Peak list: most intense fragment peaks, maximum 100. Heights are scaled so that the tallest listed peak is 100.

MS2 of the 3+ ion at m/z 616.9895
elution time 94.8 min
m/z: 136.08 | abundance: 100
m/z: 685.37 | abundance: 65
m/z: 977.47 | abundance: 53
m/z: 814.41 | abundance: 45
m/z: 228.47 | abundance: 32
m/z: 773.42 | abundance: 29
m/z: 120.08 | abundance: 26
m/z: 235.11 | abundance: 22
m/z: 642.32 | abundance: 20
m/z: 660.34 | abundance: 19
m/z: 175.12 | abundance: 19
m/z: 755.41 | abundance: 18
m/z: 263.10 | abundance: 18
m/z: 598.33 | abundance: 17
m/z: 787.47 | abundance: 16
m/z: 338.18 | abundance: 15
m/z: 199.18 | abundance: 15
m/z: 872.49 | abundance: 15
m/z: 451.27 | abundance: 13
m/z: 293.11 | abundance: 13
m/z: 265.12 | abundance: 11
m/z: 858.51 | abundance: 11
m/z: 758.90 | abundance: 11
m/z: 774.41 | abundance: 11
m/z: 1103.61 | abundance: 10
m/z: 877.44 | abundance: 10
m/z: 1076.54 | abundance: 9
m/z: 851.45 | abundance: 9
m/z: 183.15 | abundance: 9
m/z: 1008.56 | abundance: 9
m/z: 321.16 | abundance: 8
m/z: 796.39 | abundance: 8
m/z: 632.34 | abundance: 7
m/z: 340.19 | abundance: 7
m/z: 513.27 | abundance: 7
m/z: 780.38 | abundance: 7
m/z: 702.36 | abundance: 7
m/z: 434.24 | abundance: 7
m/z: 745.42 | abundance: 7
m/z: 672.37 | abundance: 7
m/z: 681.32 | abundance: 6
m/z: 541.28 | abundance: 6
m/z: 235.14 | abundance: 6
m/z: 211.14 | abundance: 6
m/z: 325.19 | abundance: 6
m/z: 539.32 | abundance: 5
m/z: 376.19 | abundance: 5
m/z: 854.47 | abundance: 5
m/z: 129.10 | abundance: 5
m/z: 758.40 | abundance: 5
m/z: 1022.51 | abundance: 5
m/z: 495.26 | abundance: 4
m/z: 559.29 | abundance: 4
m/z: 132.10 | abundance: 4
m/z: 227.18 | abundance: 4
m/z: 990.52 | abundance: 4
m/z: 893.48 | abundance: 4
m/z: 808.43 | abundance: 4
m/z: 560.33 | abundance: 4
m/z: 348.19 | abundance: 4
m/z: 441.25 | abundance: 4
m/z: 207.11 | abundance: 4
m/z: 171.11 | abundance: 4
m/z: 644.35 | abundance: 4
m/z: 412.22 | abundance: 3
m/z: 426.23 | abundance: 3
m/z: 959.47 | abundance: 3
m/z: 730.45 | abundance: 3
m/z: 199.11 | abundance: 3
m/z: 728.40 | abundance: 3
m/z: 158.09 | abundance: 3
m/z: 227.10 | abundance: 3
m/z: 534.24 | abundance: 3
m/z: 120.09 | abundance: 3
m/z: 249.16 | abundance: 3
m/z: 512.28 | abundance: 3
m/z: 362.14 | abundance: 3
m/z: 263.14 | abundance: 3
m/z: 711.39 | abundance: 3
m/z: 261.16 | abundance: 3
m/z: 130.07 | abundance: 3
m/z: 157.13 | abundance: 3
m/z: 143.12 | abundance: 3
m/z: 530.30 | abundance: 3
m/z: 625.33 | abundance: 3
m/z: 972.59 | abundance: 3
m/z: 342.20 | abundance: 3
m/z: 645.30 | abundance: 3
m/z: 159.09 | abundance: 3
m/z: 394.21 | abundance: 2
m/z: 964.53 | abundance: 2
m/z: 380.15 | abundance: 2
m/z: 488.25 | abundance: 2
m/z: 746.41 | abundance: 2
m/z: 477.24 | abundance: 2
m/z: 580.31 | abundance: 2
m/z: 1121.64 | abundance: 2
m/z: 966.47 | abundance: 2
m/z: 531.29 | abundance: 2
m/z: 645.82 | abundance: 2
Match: TPLGGSFLVYESFLYR
Reliability: 0.99
Theoretical neutral mass: 1847.9458 Da; Error: +0.5 ppm; Matched intensity: 66%; Backbone bonds with an ion: 12 of 15; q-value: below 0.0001; From protein: FLYWCH-type zinc finger-containing protein 1 (FLYWCH1, Q4VC44); Neutral mass: 1847.947 Da; Stretches of unproven order: T1-P2, L3-G5
Peak identities: 175.12 [y1] | 338.18 [y2] | 451.27 [y3] | 598.33 [y4] | 685.37 [y5] | 814.41 [y6] | 977.47 [y7] | 1076.54 [y8] | 199.11 [b2] | 426.23 [b5] | 513.27 [b6] | 660.34 [b7] | 773.42 [b8] | 872.49 [b9] | 158.09 [y1-17] | 321.16 [y2-17] | 434.24 [y3-17] | 796.39 [y6-18] | 959.47 [y7-18] | 495.26 [b6-18] | 642.32 [b7-18] | 755.41 [b8-18] | 854.47 [b9-18] | 171.11 [a2] | 632.34 [a7] | 745.42 [a8] | 183.15 [int. PL-28] | 207.11 [int. SF-28] | 211.14 [int. PL] | 235.11 [int. SF] | 261.16 [int. FL] | 265.12 [int. YE-28] | 293.11 [int. YE] | 325.19 [int. PLGG] | 348.19 [int. SFL] | 362.14 [int. YES-18] | 380.15 [int. YES] | 412.22 [int. PLGGS] | 559.29 [int. PLGGSF] | 120.08 [Imm-F] | 136.08 [Imm-Y]

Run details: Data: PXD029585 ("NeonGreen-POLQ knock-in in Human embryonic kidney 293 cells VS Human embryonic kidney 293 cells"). Sample organism: Homo sapiens. Sample conditions: strain: HEK-293T; material: nuclear extract; extract: mNeonGreen-Trap immunoprecipitation. Digestion enzyme: trypsin. Spectra were recorded on Orbitrap Exploris 480 using HCD fragmentation.